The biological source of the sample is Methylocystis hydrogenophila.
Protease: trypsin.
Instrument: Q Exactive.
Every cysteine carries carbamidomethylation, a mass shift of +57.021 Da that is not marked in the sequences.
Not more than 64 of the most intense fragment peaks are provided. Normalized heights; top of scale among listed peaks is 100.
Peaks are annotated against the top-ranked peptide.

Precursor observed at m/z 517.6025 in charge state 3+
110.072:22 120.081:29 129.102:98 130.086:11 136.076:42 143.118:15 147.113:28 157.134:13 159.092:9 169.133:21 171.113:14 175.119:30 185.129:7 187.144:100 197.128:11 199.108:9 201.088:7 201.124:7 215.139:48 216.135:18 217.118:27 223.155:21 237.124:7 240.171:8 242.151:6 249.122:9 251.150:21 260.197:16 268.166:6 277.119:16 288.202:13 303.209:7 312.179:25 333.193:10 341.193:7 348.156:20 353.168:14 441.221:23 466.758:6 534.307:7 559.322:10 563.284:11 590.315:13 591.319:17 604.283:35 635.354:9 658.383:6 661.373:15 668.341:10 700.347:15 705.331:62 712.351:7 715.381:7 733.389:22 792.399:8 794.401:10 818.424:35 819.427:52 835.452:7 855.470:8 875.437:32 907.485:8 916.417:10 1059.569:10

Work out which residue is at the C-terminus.
Arginine (R)

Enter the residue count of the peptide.
It contains 13 residues.

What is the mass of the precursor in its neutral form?
Taking the proton mass 1.00728 off the m/z and then multiplying by 3 gives 1549.786 Da.

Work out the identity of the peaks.
y1 +R 175.12 | y2 +H 312.18 | y3 +E 441.22 | y4 +Y 604.28 | y5 +T 705.33 | y5²⁺ 353.17 | y6 +L 818.42 | y7 +G 875.44 | y9 +AL 1059.57 | y11²⁺ +FQ(+0.98) 668.34 | b2 +SK 216.14 | b5 +FQ(+0.98)A 563.28 | b7 +LG 733.39 | b2-NH3 199.11 | b7-H2O 715.38 | int. ALG 242.15 | int. FQ(+0.98)A 348.16 | H immonium 110.07 | F immonium 120.08 | Y immonium 136.08

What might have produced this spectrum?
SKFQ(+0.98)ALGLTYEHR
Confidence: 95%